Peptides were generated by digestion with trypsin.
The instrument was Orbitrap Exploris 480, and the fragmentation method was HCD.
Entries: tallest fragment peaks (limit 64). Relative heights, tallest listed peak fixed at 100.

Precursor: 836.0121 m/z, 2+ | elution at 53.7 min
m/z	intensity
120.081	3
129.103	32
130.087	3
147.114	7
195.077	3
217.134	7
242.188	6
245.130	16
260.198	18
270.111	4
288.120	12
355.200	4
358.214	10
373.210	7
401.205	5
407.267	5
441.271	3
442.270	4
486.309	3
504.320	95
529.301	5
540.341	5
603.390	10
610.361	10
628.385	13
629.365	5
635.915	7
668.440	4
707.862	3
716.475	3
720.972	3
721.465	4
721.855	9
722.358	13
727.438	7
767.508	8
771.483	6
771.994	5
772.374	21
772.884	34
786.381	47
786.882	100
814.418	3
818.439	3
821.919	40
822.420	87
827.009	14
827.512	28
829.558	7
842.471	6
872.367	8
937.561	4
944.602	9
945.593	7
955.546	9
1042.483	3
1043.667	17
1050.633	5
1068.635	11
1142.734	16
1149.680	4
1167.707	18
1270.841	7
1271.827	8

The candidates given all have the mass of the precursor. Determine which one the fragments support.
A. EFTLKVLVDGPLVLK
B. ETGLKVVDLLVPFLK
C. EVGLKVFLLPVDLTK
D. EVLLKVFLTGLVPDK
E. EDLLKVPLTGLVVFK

Option B. Matching the b and y ions to the spectrum gives 3 for A, 18 for B, 2 for C, 3 for D and 2 for E.

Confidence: firm
Ions assigned: y4 (504.320), y1-H2O (129.103), b11 (1167.707), y2 (260.198), y10 (1142.734), prec-H2O^2+ (827.009), b3 (288.120), b10 (1068.635), y5 (603.390), int PFL (358.214), b6-H2O (610.361), b9 (955.546), y7 (829.558), a4 (373.210), y11^2+ (635.915), y1 (147.114), b7 (727.438), b8 (842.471), y2-H2O (242.188), b4 (401.205), b5 (529.301), y3 (407.267), b10-H2O (1050.633), b3-H2O (270.111), int KVVD (442.270), int VDLL (441.271), y13^2+ (720.972), F immonium (120.081), y4-H2O (486.309), y1-NH3 (130.087), y6 (716.475)